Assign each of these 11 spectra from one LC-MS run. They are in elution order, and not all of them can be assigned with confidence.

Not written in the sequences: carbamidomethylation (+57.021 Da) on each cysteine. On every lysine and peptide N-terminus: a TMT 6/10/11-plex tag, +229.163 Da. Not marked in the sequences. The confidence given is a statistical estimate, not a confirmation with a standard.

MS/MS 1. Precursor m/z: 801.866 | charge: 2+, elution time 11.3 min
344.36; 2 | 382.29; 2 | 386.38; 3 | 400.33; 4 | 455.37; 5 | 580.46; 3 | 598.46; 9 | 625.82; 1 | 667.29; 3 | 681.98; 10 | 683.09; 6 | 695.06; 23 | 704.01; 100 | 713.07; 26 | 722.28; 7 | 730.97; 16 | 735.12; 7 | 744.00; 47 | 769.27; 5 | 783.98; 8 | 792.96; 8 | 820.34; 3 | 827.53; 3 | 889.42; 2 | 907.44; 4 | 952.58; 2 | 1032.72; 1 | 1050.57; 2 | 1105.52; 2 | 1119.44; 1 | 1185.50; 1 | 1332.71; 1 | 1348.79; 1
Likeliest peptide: RS(ph)PTSS(ph)PTPQR
Chance of being right: 0.55
Alternative assignments: RS(ph)PTSSPT(ph)PQR (prob. 0.15); RS(ph)PTS(ph)SPTPQR (prob. 0.15)
Too few site-determining ions to place the modification firmly.
Fragment ions, assuming the first:
- y3-H2O, 382.29
- b1, 386.38
- y3, 400.33
- b2-H3PO4, 455.37
- y5-H2O, 580.46
- y5, 598.46
- y6-H3PO4, 667.29
- parent-H2O++, 792.96
- b5-H2O, 820.34
- b6-H3PO4, 907.44
- y9-H3PO4, 952.58
- y9, 1050.57
- b8-H3PO4, 1105.52
- y10-H3PO4, 1119.44

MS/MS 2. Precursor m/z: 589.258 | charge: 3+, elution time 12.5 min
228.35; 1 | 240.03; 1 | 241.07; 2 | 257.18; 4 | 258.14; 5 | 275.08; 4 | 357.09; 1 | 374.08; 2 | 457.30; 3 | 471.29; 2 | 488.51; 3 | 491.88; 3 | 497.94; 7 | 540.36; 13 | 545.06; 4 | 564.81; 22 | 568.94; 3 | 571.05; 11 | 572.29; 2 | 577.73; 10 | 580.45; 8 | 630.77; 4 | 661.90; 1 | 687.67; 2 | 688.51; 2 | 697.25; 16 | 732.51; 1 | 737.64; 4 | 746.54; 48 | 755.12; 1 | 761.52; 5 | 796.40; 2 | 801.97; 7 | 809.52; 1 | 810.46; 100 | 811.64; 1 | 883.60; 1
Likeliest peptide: HSTENDS(ph)PTNVQQ
Chance of being right: 0.98
Modifications: phosphorylation on S7
Fragment ions:
- y2-H2O, 257.18
- y2-NH3, 258.14
- y2, 275.08
- y3, 374.08
- b6++, 457.30
- b7-H3PO4++, 491.88
- b8-H3PO4++, 540.36
- y5-H2O, 571.05
- b9-H2O++, 630.77
- b11-H3PO4++ or b10++, 697.25
- b11++, 746.54
- b12-H3PO4++, 761.52
- b12++, 810.46

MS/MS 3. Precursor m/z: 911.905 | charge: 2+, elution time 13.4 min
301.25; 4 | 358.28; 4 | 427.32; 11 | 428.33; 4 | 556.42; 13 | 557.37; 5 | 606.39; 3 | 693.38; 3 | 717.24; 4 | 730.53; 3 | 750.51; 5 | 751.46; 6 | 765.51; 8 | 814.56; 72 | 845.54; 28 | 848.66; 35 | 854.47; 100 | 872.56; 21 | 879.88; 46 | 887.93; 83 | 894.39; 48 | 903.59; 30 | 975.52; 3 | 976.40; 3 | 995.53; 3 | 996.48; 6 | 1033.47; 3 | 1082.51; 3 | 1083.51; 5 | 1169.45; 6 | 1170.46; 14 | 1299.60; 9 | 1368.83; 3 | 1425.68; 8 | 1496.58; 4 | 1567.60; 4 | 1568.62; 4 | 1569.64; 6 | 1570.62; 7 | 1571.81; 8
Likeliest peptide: AGS(ph)ESSSSAGSSGSLSR
Chance of being right: 0.85
Modifications: phosphorylation on S3
Fragment ions:
- b1, 301.25
- b3-H3PO4, 427.32
- b3-H3PO4 iso1, 428.33
- b4-H3PO4, 556.42
- b4-H3PO4 iso1, 557.37
- y6, 606.39
- y7, 693.38
- b6-H3PO4, 730.53
- y8, 750.51
- b9-H3PO4, 975.52
- y11, 995.53
- y12, 1082.51
- y13, 1169.45

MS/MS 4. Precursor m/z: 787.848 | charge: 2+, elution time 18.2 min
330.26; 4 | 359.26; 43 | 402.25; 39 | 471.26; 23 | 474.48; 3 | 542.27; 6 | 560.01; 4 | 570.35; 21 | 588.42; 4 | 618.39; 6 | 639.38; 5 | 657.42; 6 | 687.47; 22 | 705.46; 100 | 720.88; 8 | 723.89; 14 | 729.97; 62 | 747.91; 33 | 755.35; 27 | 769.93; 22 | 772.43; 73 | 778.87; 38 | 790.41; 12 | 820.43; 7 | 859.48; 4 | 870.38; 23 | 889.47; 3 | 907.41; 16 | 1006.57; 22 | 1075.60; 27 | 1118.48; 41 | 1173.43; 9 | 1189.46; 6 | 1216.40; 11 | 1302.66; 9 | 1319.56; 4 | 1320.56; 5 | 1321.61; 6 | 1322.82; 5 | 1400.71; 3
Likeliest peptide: GDS(ph)VSDSGSDALR
Chance of being right: 0.95
Modifications: phosphorylation on S3
Fragment ions:
- y3, 359.26
- b2, 402.25
- b3-H3PO4, 471.26
- y4, 474.48
- b4-H3PO4, 570.35
- y6, 618.39
- b5-H3PO4, 657.42
- y7-H2O, 687.47
- y7, 705.46
- b5, 755.35
- b6-H3PO4, 772.43
- parent-H2O++, 778.87
- y8, 820.43
- b7-H3PO4, 859.48
- b6, 870.38
- y9-H2O, 889.47
- y9, 907.41
- y10, 1006.57
- y11-H3PO4, 1075.60
- b10-H3PO4, 1118.48
- y11, 1173.43
- b11-H3PO4, 1189.46
- b10, 1216.40
- b12-H3PO4, 1302.66
- b12, 1400.71

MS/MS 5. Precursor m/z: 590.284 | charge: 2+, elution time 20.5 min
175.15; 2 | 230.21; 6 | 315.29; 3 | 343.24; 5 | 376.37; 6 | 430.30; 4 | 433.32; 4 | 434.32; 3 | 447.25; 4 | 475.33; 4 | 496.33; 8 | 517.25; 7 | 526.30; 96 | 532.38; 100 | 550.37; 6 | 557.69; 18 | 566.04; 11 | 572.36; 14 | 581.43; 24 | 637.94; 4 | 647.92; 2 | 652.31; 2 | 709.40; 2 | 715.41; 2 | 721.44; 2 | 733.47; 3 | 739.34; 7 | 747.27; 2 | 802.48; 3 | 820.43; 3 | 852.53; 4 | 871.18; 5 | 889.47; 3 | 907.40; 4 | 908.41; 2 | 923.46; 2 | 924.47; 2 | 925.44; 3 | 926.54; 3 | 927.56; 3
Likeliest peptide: LSSS(ph)FSSR
Chance of being right: 0.65
Alternative assignments: LSSSFS(ph)SR (prob. 0.05); LSS(ph)SFSSR (prob. 0.05)
Too few site-determining ions to place the modification firmly.
Fragment ions, assuming the first:
- y1, 175.15
- a1, 315.29
- b1, 343.24
- b2, 430.30
- y4, 496.33
- b3, 517.25
- parent-H2O++, 581.43
- y6-H3PO4, 652.31
- b5-H3PO4, 733.47
- y7-H3PO4, 739.34
- b6-H3PO4, 820.43
- b7-H3PO4, 907.40
- b7-H3PO4 iso1, 908.41

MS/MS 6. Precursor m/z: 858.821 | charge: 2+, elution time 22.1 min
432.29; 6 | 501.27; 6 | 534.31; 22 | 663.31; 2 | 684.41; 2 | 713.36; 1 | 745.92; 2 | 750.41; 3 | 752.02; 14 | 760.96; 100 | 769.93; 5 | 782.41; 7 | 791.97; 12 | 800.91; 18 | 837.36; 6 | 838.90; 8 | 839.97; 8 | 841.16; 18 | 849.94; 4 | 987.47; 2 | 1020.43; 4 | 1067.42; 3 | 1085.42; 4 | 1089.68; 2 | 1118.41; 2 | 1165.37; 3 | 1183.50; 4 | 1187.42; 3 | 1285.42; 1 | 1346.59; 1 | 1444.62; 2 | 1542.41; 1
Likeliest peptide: SDS(ph)GGS(ph)SSEPFDR
Chance of being right: 0.95
Modifications: phosphorylation on S3 and phosphorylation on S6
Fragment ions:
- b2, 432.29
- b3-H3PO4, 501.27
- y4, 534.31
- y5, 663.31
- b5, 713.36
- y6, 750.41
- b6-H3PO4, 782.41
- y7, 837.36
- parent-H2O++, 849.94
- y8-NH3, 987.47
- y10-H3PO4, 1020.43
- b9-H3PO4, 1085.42
- b9-H2O, 1165.37
- b9, 1183.50
- y11-H3PO4, 1187.42
- y11, 1285.42
- b12-H3PO4, 1444.62

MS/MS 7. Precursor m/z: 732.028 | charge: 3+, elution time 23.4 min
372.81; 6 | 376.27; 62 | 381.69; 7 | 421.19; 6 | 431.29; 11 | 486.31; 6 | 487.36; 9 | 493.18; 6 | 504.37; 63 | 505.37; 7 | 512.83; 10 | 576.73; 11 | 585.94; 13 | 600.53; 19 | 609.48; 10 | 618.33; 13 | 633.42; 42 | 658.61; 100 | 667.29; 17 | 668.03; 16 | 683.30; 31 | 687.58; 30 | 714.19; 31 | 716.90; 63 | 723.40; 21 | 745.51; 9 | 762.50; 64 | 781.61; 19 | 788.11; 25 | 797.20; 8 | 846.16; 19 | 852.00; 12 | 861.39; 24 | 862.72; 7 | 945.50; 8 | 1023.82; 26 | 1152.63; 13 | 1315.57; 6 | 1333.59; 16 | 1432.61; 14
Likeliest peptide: LQETSS(ph)QSYVEEQK
Chance of being right: 0.65
Alternative assignments: LQETS(ph)SQSYVEEQK (prob. 0.30)
Too few site-determining ions to place the modification firmly.
Fragment ions, assuming the first:
- y1, 376.27
- y4++, 381.69
- y5++, 431.29
- y2-H2O, 486.31
- y2-NH3, 487.36
- b7-H3PO4++, 493.18
- y2, 504.37
- y2 iso1, 505.37
- y6++, 512.83
- b8-H2O++, 576.73
- b8++, 585.94
- b3, 600.53
- b9-H3PO4++, 618.33
- y3, 633.42
- b9-H2O++, 658.61
- b9++, 667.29
- b10-H3PO4++, 668.03
- b4-H2O, 683.30
- b10++, 716.90
- y4-NH3, 745.51
- y4, 762.50
- b11++, 781.61
- b12-H3PO4++, 797.20
- b12++, 846.16
- y5, 861.39
- y12++, 862.72
- b8-H2O, 1152.63
- b9-H2O, 1315.57
- b9, 1333.59
- b10, 1432.61

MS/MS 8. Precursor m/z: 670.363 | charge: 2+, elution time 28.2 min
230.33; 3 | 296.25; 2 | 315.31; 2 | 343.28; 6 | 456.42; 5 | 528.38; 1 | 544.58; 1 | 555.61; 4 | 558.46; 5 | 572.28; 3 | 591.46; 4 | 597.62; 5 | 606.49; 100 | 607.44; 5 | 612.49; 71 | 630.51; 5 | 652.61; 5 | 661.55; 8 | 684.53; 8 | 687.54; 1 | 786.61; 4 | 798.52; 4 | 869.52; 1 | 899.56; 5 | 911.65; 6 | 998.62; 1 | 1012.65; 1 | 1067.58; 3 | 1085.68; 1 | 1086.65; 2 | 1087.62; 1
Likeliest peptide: LIVENLSS(ph)R
Chance of being right: 0.90
Alternative assignments: LIVENLS(ph)SR (prob. 0.10)
Too few site-determining ions to place the modification firmly.
Modifications: phosphorylation on S8
Fragment ions, assuming the first:
- a1, 315.31
- b1, 343.28
- b2, 456.42
- b3, 555.61
- y5-H3PO4, 558.46
- parent-H2O++, 661.55
- b4, 684.53
- y6-H3PO4, 687.54
- y7-H3PO4, 786.61
- b5, 798.52
- y8-H3PO4, 899.56
- b6, 911.65
- b8-H3PO4, 1067.58

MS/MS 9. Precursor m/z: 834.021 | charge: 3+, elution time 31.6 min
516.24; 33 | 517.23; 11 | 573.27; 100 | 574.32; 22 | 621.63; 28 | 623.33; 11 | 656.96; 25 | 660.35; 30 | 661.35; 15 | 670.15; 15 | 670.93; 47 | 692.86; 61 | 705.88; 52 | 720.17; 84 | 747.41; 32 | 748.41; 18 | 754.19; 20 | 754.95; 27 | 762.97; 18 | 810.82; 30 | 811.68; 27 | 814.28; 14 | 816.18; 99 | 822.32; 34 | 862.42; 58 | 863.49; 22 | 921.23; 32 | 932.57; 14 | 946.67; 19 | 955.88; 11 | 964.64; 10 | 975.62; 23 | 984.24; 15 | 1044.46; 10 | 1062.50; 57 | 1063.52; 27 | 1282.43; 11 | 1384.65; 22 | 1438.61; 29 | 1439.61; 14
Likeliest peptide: TVS(ph)QQS(ph)FDGVSLDSSGPEDR
Chance of being right: 0.60
Alternative assignments: T(ph)VSQQS(ph)FDGVSLDSSGPEDR (prob. 0.20); T(ph)VS(ph)QQSFDGVSLDSSGPEDR (prob. 0.10)
Too few site-determining ions to place the modification firmly.
Fragment ions, assuming the first:
- y4, 516.24
- y4 iso1, 517.23
- y5, 573.27
- y5 iso1, 574.32
- y6, 660.35
- y6 iso1, 661.35
- b10-H3PO4++, 670.93
- b10++, 720.17
- y7, 747.41
- y7 iso1, 748.41
- b12-H2O++, 810.82
- y8, 862.42
- y8 iso1, 863.49
- b14++, 921.23
- b15++, 964.64
- y9, 975.62
- y10-H2O, 1044.46
- y10, 1062.50
- y10 iso1, 1063.52
- b8, 1282.43
- b10, 1438.61
- b10 iso1, 1439.61

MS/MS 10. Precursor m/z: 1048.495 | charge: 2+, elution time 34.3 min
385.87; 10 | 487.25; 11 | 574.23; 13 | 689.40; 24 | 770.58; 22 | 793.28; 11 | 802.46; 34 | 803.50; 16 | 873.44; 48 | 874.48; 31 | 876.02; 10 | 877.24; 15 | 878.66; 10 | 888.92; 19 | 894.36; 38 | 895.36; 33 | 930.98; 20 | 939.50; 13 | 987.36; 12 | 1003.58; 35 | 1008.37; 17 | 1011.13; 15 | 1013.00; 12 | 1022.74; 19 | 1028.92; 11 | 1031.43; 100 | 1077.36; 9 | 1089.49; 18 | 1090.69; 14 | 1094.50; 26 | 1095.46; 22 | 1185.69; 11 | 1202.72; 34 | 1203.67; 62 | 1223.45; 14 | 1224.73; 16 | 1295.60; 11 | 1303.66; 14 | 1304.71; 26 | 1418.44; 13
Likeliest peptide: SGLSDLAESLTNDNETNS
Chance of being right: 0.99
Modifications: only the fixed ones
Fragment ions:
- b3, 487.25
- b4, 574.23
- b5, 689.40
- y7, 793.28
- b6, 802.46
- b6 iso1, 803.50
- b7, 873.44
- b7 iso1, 874.48
- y8-NH3, 877.24
- y8, 894.36
- y10-NH3, 1077.36
- b9, 1089.49
- y10, 1094.50
- y10 iso1, 1095.46
- b10, 1202.72
- y11, 1223.45
- b11, 1303.66

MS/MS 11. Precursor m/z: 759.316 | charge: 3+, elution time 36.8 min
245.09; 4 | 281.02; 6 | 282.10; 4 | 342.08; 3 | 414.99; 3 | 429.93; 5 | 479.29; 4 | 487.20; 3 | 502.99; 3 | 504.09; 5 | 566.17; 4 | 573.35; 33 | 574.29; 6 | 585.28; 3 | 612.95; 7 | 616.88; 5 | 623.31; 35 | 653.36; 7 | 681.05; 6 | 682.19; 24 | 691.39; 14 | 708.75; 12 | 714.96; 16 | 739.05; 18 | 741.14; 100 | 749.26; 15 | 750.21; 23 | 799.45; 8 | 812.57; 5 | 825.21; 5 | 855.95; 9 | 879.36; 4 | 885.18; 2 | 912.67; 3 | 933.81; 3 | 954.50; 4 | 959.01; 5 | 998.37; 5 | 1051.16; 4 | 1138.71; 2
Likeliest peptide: FPVPELS(ph)DQEGDSSSEED
Chance of being right: 0.90
Modifications: phosphorylation on S7
Fragment ions:
- y2-H2O, 245.09
- y4, 479.29
- y5, 566.17
- b3, 573.35
- b3 iso1, 574.29
- b9-H3PO4++, 612.95
- y7-H2O, 750.21
- b5, 799.45
- b12++, 812.57
- y8, 825.21
- b13++, 855.95
- b6, 912.67
- y9, 954.50

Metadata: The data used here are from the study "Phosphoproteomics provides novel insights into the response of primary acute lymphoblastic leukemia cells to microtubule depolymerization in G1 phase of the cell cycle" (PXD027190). In terms of species, the sample is from Homo sapiens. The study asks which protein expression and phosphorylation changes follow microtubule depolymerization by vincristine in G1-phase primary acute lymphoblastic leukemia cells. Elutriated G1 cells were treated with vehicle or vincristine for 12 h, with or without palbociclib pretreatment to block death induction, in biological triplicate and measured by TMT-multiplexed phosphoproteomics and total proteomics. RIPA lysis, FASP trypsin/LysC digestion, TMT10-plex labelling, TiO2 and Fe-NTA phosphopeptide enrichment, basic pH RP fractionation into 18 super-fractions, nanoLC C18, Orbitrap Fusion Lumos SPS-MS3. The sample: strain: ALL-5 primary acute lymphoblastic leukemia cells; material: cells (G1 phase, elutriated); health: acute lymphoblastic leukemia; medium: Iscove's Modified Dulbecco's Medium with supplements; extract: phosphopeptide enriched (TiO2 and Fe-NTA). Digestion: trypsin. Mass spectrometer used: Orbitrap Fusion Lumos. Low-resolution MS/MS; allow 0.5 m/z on fragment masses.